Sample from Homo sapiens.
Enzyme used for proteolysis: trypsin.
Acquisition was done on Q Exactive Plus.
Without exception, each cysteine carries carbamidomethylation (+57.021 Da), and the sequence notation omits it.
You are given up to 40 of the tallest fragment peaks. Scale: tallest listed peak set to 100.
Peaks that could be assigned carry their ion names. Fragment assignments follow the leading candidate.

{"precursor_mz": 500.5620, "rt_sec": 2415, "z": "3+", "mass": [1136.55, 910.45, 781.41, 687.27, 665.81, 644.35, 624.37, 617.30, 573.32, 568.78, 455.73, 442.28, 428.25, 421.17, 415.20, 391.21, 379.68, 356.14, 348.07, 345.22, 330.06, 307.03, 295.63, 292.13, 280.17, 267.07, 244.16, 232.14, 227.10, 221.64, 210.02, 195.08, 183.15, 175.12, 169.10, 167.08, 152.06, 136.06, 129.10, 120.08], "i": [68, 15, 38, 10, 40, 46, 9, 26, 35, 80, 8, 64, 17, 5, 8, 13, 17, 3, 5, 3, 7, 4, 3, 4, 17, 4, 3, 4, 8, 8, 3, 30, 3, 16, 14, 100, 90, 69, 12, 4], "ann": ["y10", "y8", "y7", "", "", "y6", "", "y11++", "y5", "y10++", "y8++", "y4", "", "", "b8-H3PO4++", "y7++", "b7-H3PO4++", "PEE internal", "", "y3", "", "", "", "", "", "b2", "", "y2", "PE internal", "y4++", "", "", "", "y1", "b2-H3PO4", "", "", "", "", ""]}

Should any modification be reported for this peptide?
Yes. What should be reported: phosphorylation on S2.

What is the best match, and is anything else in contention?
VS(+79.97)PPEEHAMPIGR (99%)

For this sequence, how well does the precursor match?
Referenced to the computed m/z of 500.5619, the error is +0.1 ppm.